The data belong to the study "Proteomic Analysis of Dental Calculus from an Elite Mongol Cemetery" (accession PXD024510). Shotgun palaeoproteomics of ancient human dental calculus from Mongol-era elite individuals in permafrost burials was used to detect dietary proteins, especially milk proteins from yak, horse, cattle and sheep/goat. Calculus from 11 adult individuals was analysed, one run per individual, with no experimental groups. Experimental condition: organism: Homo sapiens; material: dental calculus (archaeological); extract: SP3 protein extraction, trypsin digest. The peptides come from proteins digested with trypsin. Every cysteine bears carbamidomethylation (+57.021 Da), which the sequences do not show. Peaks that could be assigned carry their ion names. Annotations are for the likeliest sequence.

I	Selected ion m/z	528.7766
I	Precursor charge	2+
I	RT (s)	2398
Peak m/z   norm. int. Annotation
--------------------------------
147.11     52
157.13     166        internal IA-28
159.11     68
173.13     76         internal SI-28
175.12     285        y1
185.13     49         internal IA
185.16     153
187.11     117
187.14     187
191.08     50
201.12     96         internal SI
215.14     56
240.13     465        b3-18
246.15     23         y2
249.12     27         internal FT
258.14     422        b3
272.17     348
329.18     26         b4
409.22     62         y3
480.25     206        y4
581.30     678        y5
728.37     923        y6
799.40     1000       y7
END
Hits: {"GSIAFTAYAR": "99%"}
Mods: none
Formula: C48H73N13O14
Calculated mass: 1055.5400 Da
Error: -1.3 ppm
Explained intensity: 81%
Residues the ladder does not order: G1-I3